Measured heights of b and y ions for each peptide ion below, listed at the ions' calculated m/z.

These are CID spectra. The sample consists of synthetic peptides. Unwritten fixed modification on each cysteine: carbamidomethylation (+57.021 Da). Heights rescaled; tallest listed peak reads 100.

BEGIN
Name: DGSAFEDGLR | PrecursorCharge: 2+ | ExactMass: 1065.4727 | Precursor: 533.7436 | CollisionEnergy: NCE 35
|| M/Z || int % || label ||
|| 736.362 || 100 || y6+ ||
|| 589.294 || 78 || y5+ ||
|| 807.400 || 47 || y7+ ||
|| 460.251 || 38 || y4+ ||
|| 478.193 || 26 || b5+ ||
|| 260.088 || 20 || b3+ ||
|| 447.719 || 19 || y8++ ||
|| 894.432 || 18 || y8+ ||
|| 331.125 || 14 || b4+ ||
|| 345.224 || 13 || y3+ ||
|| 607.236 || 10 || b6+ ||
|| 722.263 || 7 || b7+ ||
|| 175.119 || 6 || y1+ ||
|| 892.368 || 6 || b9+ ||
|| 173.056 || 5 || b2+ ||
|| 476.230 || 5 || y9++ ||
|| 288.203 || 4 || y2+ ||
|| 295.151 || 4 || y5++ ||
|| 368.685 || 3 || y6++ ||
|| 404.203 || 2 || y7++ ||
|| 779.284 || 1 || b8+ ||
END

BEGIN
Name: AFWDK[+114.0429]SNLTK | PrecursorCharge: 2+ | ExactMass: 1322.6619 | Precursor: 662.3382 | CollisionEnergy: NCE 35
|| M/Z || int % || label ||
|| 553.285 || 100 || y8++ ||
|| 919.484 || 24 || y7+ ||
|| 562.320 || 22 || y5+ ||
|| 804.457 || 19 || y6+ ||
|| 626.820 || 15 || y9++ ||
|| 1105.564 || 15 || y8+ ||
|| 762.357 || 10 || b5+ ||
|| 1076.516 || 10 || b8+ ||
|| 475.287 || 9 || y4+ ||
|| 1177.564 || 8 || b9+ ||
|| 248.160 || 6 || y2+ ||
|| 520.219 || 6 || b4+ ||
|| 849.389 || 5 || b6+ ||
|| 219.113 || 4 || b2+ ||
|| 361.245 || 4 || y3+ ||
|| 405.192 || 4 || b3+ ||
|| 538.762 || 3 || b8++ ||
|| 589.285 || 3 || b9++ ||
|| 402.732 || 2 || y6++ ||
|| 460.246 || 2 || y7++ ||
|| 963.432 || 2 || b7+ ||
END

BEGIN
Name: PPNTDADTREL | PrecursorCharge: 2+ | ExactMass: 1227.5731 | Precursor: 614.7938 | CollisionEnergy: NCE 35
|| M/Z || int % || label ||
|| 518.293 || 100 || y4+ ||
|| 711.294 || 78 || b7+ ||
|| 566.267 || 30 || y10++ ||
|| 549.247 || 17 || b10++ ||
|| 596.267 || 15 || b6+ ||
|| 704.357 || 15 || y6+ ||
|| 525.230 || 13 || b5+ ||
|| 819.384 || 8 || y7+ ||
|| 1131.528 || 7 || y10+ ||
|| 484.725 || 6 || b9++ ||
|| 920.432 || 6 || y8+ ||
|| 1034.475 || 6 || y9+ ||
|| 633.320 || 3 || y5+ ||
|| 309.156 || 2 || b3+ ||
|| 410.203 || 2 || b4+ ||
|| 417.246 || 2 || y3+ ||
|| 517.741 || 2 || y9++ ||
END

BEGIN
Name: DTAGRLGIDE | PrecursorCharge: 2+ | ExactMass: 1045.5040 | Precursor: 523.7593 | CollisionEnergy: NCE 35
|| M/Z || int % || label ||
|| 784.431 || 100 || b8+ ||
|| 263.087 || 64 || y2+ ||
|| 830.437 || 64 || y8+ ||
|| 415.722 || 60 || y8++ ||
|| 759.400 || 53 || y7+ ||
|| 899.458 || 33 || b9+ ||
|| 501.242 || 30 || b5+ ||
|| 614.326 || 24 || b6+ ||
|| 450.233 || 22 || b9++ ||
|| 546.277 || 22 || y5+ ||
|| 217.082 || 17 || b2+ ||
|| 671.347 || 17 || b7+ ||
|| 376.171 || 16 || y3+ ||
|| 433.193 || 13 || y4+ ||
|| 466.246 || 7 || y9++ ||
|| 702.378 || 7 || y6+ ||
|| 288.119 || 3 || b3+ ||
|| 392.719 || 3 || b8++ ||
|| 148.060 || 2 || y1+ ||
|| 345.140 || 2 || b4+ ||
END

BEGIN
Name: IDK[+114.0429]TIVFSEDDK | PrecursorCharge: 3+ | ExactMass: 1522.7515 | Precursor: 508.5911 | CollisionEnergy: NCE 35
|| M/Z || int % || label ||
|| 370.659 || 100 || y6++ ||
|| 740.310 || 95 || y6+ ||
|| 392.732 || 60 || b6++ ||
|| 593.241 || 59 || y5+ ||
|| 685.388 || 41 || b5+ ||
|| 784.456 || 37 || b6+ ||
|| 420.193 || 31 || y7++ ||
|| 466.266 || 26 || b7++ ||
|| 343.198 || 17 || b5++ ||
|| 839.378 || 15 || y7+ ||
|| 648.328 || 14 || y10++ ||
|| 262.140 || 10 || y2+ ||
|| 631.817 || 8 || b10++ ||
|| 705.841 || 6 || y11++ ||
|| 229.118 || 5 || b2+ ||
|| 297.124 || 5 || y5++ ||
|| 377.167 || 5 || y3+ ||
|| 572.304 || 5 || b4+ ||
|| 471.256 || 4 || b3+ ||
|| 574.303 || 3 || b9++ ||
|| 689.330 || 3 || b11++ ||
|| 476.735 || 2 || y8++ ||
|| 931.525 || 2 || b7+ ||
|| 527.259 || 1 || y9++ ||
END

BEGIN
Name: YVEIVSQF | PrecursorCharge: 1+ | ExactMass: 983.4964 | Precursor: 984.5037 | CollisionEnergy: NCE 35
|| M/Z || int % || label ||
|| 604.334 || 100 || b5+ ||
|| 819.425 || 98 || b7+ ||
|| 505.266 || 52 || b4+ ||
|| 691.366 || 35 || b6+ ||
|| 392.182 || 24 || b3+ ||
|| 593.329 || 15 || y5+ ||
|| 480.245 || 14 || y4+ ||
|| 722.372 || 11 || y6+ ||
|| 381.177 || 4 || y3+ ||
|| 294.145 || 1 || y2+ ||
END

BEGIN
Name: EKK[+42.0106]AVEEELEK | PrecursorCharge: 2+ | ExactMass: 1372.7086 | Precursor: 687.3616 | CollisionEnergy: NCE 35
|| M/Z || int % || label ||
|| 946.473 || 100 || y8+ ||
|| 776.367 || 74 || y6+ ||
|| 1116.578 || 72 || y9+ ||
|| 875.436 || 44 || y7+ ||
|| 647.325 || 39 || y5+ ||
|| 428.250 || 31 || b3+ ||
|| 622.840 || 30 || y10++ ||
|| 558.793 || 28 || y9++ ||
|| 614.309 || 21 || b10++ ||
|| 499.287 || 20 || b4+ ||
|| 473.740 || 14 || y8++ ||
|| 389.239 || 12 || y3+ ||
|| 518.282 || 12 || y4+ ||
|| 598.356 || 12 || b5+ ||
|| 1227.610 || 12 || b10+ ||
|| 258.145 || 9 || b2+ ||
|| 549.787 || 9 || b9++ ||
|| 276.155 || 7 || y2+ ||
|| 1098.568 || 7 || b9+ ||
|| 727.398 || 5 || b6+ ||
|| 856.441 || 4 || b7+ ||
|| 985.484 || 4 || b8+ ||
|| 299.682 || 3 || b5++ ||
|| 438.221 || 3 || y7++ ||
|| 1244.673 || 3 || y10+ ||
|| 493.245 || 2 || b8++ ||
|| 324.166 || 1 || y5++ ||
END

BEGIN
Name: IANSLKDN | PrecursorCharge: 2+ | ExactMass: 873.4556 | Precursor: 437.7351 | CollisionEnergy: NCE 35
|| M/Z || int % || label ||
|| 690.342 || 100 || y6+ ||
|| 381.193 || 41 || y7++ ||
|| 185.128 || 39 || b2+ ||
|| 576.299 || 20 || y5+ ||
|| 761.379 || 18 || y7+ ||
|| 345.674 || 16 || y6++ ||
|| 489.267 || 16 || y4+ ||
|| 376.183 || 13 || y3+ ||
|| 299.171 || 11 || b3+ ||
|| 386.203 || 11 || b4+ ||
|| 499.287 || 6 || b5+ ||
|| 742.409 || 6 || b7+ ||
|| 627.382 || 5 || b6+ ||
|| 248.088 || 2 || y2+ ||
|| 314.195 || 2 || b6++ ||
|| 133.061 || 1 || y1+ ||
END

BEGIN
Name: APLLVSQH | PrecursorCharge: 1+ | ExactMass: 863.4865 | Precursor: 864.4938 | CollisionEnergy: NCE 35
|| M/Z || int % || label ||
|| 709.424 || 100 || b7+ ||
|| 583.320 || 47 || y5+ ||
|| 494.334 || 35 || b5+ ||
|| 696.404 || 34 || y6+ ||
|| 371.167 || 32 || y3+ ||
|| 395.265 || 18 || b4+ ||
|| 470.236 || 18 || y4+ ||
|| 581.366 || 16 || b6+ ||
|| 793.457 || 14 || y7+ ||
|| 282.181 || 4 || b3+ ||
|| 284.135 || 3 || y2+ ||
END

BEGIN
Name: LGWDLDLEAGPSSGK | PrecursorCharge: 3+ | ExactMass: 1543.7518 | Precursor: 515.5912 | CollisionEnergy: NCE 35
|| M/Z || int % || label ||
|| 532.273 || 100 || y6+ ||
|| 475.251 || 89 || y5+ ||
|| 603.310 || 77 || y7+ ||
|| 942.457 || 75 || b8+ ||
|| 687.830 || 49 || y13++ ||
|| 302.158 || 43 || y7++ ||
|| 585.303 || 43 || b5+ ||
|| 472.219 || 38 || b4+ ||
|| 700.330 || 34 || b6+ ||
|| 813.414 || 31 || b7+ ||
|| 716.341 || 23 || y14++ ||
|| 357.192 || 15 || b3+ ||
|| 480.735 || 15 || y10++ ||
|| 732.352 || 14 || y8+ ||
|| 266.640 || 12 || y6++ ||
|| 423.222 || 12 || y9++ ||
|| 238.129 || 9 || y5++ ||
|| 1013.494 || 9 || b9+ ||
|| 537.277 || 8 || y11++ ||
|| 594.791 || 8 || y12++ ||
|| 366.680 || 6 || y8++ ||
|| 378.198 || 6 || y4+ ||
|| 204.134 || 5 || y2+ ||
|| 171.113 || 3 || b2+ ||
|| 291.166 || 3 || y3+ ||
|| 1070.515 || 3 || b10+ ||
END

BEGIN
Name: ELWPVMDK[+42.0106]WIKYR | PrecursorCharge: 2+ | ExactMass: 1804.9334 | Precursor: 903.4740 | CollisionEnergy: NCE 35
|| M/Z || int % || label ||
|| 689.371 || 100 || y10++ ||
|| 782.411 || 35 || y11++ ||
|| 1377.735 || 34 || y10+ ||
|| 1181.614 || 20 || y8+ ||
|| 935.546 || 14 || y6+ ||
|| 1050.573 || 13 || y7+ ||
|| 579.361 || 7 || y4+ ||
|| 871.402 || 7 || b7+ ||
|| 1280.682 || 7 || y9+ ||
|| 338.182 || 5 || y2+ ||
|| 838.953 || 5 || y12++ ||
|| 526.266 || 4 || b4+ ||
|| 466.277 || 3 || y3+ ||
|| 591.310 || 3 || y8++ ||
|| 625.334 || 3 || b5+ ||
|| 670.839 || 3 || b10++ ||
|| 765.441 || 3 || y5+ ||
|| 1340.671 || 3 || b10+ ||
|| 468.277 || 2 || y6++ ||
|| 640.845 || 2 || y9++ ||
|| 1227.587 || 2 || b9+ ||
|| 1563.814 || 2 || y11+ ||
|| 756.375 || 1 || b6+ ||
|| 1041.507 || 1 || b8+ ||
|| 1468.766 || 1 || b11+ ||
|| 1631.829 || 1 || b12+ ||
END

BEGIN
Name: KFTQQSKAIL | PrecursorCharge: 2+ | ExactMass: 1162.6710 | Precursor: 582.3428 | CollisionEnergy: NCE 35
|| M/Z || int % || label ||
|| 516.795 || 100 || b9++ ||
|| 460.253 || 21 || b8++ ||
|| 848.462 || 11 || b7+ ||
|| 919.500 || 10 || b8+ ||
|| 1035.583 || 9 || y9+ ||
|| 888.515 || 8 || y8+ ||
|| 720.367 || 7 || b6+ ||
|| 245.186 || 6 || y2+ ||
|| 276.171 || 5 || b2+ ||
|| 505.277 || 4 || b4+ ||
|| 531.350 || 4 || y5+ ||
|| 633.336 || 4 || b5+ ||
|| 377.218 || 3 || b3+ ||
|| 424.735 || 2 || b7++ ||
|| 444.318 || 2 || y4+ ||
|| 518.295 || 2 || y9++ ||
|| 787.467 || 2 || y7+ ||
|| 1032.584 || 2 || b9+ ||
END